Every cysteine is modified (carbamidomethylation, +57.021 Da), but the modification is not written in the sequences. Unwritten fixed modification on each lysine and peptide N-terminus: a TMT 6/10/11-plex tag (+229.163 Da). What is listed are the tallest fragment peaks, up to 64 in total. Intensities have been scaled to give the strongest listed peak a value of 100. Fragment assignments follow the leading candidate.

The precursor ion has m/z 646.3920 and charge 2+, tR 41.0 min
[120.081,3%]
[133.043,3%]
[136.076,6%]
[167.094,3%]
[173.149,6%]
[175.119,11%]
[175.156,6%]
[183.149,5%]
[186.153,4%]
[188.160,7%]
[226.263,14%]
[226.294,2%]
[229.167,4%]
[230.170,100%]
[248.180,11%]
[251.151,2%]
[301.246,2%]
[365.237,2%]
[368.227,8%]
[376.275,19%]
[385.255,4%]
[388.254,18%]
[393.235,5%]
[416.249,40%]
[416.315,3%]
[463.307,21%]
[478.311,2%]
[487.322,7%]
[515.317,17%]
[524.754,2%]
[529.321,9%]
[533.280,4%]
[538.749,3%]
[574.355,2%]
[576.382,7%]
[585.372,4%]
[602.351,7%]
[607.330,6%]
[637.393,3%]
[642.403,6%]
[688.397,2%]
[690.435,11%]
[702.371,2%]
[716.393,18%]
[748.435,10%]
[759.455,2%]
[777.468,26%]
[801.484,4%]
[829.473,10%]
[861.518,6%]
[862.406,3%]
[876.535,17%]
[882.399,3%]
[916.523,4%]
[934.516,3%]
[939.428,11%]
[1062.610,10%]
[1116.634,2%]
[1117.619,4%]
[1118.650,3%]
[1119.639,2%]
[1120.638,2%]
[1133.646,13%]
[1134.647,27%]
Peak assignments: cleaved tag = 230.170, y1 = 376.275, a1 = 388.254, b1 = 416.249, y2 = 463.307, a2 = 487.322, b2 = 515.317, a3 = 574.355, b3 = 602.351, prec-H2O 2+ = 637.393, a4 = 688.397, y4 = 690.435, b4 = 716.393, y5-H2O = 759.455, y5 = 777.468, a5 = 801.484, b5 = 829.473, y6 = 876.535
ID: WVSNISK (confident, 99%)
Calculated monoisotopic mass: 1290.7702 Da
Precursor error: -0.6 ppm
Explained intensity: 55%
Backbone bonds with an ion: 6 of 6
From protein: Dystonin (DST, Q03001)
Protein positions: 1452-1458
Measured neutral mass: 1290.769 Da

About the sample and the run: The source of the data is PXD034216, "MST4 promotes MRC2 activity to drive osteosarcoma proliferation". Sample source (organism): Homo sapiens. Recorded for this sample: strain: SaOS-2; material: osteosarcoma cells; tmt mix: MST4 overexpression and empty vector control, three replicates each. For digestion, trypsin was used. Instrument used: Orbitrap Fusion. Fragmentation used: HCD.